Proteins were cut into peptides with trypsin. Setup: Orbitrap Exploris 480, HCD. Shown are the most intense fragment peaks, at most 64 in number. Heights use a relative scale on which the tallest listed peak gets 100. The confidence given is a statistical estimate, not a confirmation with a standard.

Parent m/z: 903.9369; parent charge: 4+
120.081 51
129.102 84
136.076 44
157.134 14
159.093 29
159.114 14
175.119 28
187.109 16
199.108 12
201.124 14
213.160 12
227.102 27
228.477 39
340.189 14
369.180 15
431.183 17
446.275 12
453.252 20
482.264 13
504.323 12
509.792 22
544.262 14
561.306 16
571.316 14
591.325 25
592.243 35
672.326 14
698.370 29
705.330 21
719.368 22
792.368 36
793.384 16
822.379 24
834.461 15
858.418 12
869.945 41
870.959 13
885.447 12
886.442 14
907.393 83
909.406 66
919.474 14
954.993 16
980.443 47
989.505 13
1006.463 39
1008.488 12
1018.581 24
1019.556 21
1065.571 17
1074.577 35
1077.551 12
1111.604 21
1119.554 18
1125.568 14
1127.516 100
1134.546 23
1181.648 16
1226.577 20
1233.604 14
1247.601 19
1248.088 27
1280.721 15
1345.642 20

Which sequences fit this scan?
LAHREQVALYVDLDDVAEDDPELVDSICENAR (near certain)

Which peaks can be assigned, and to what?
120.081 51 ?
129.102 84 ?
136.076 44 Imm-Y
157.134 14 a2
159.093 29 ?
159.114 14 ?
175.119 28 y1
187.109 16 ?
199.108 12 ?
201.124 14 ?
213.160 12 ?
227.102 27 ?
228.477 39 ?
340.189 14 int PEL
369.180 15 ?
431.183 17 ?
446.275 12 ?
453.252 20 b8(2+)
482.264 13 ?
504.323 12 ?
509.792 22 b9(2+)
544.262 14 ?
561.306 16 ?
571.316 14 ?
591.325 25 b10(2+)
592.243 35 y5
672.326 14 ?
698.370 29 b12(2+)
705.330 21 y6
719.368 22 ?
792.368 36 y7
793.384 16 ?
822.379 24 ?
834.461 15 b7
858.418 12 ?
869.945 41 b15(2+)
870.959 13 ?
885.447 12 ?
886.442 14 ?
907.393 83 y8
909.406 66 ?
919.474 14 b16(2+)
954.993 16 b17(2+)
980.443 47 ?
989.505 13 ?
1006.463 39 y9
1008.488 12 ?
1018.581 24 b9
1019.556 21 ?
1065.571 17 ?
1074.577 35 ?
1077.551 12 ?
1111.604 21 ?
1119.554 18 y10
1125.568 14 ?
1127.516 100 ?
1134.546 23 b20(2+)
1181.648 16 b10
1226.577 20 ?
1233.604 14 ?
1247.601 19 b22(2+)
1248.088 27 ?
1280.721 15 b11
1345.642 20 y12